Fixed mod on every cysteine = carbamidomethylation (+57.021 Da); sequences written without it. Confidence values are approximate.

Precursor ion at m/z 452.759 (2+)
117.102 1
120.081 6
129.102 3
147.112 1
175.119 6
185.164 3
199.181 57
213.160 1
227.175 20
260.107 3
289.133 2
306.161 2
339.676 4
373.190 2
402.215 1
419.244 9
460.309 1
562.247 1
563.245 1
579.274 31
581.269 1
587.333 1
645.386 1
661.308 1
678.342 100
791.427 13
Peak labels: 175.12 (y1), 306.16 (y2), 419.24 (y3), 579.27 (y4), 678.34 (y5), 339.68 (y5++), 791.43 (y6), 227.18 (b2), 289.13 (y2-NH3), 402.22 (y3-NH3), 562.25 (y4-NH3), 199.18 (a2), 185.16 (internal IV-CO), 213.16 (internal IV), 260.11 (internal VC), 373.19 (internal IVC)
Hits:
- LIVCLMR, 0.99
PTMs: only the fixed ones | Elemental formula: C39H73N11O9S2

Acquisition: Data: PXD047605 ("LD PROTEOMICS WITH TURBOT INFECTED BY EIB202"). organism=Scophthalmus maximus. Conditions of this sample: material: liver lipid droplets; time: 48 hours post-injection; treatment: PBS injection (control). The digesting enzyme was trypsin. The mass spectrometer used was Q Exactive HF, with HCD as the fragmentation method.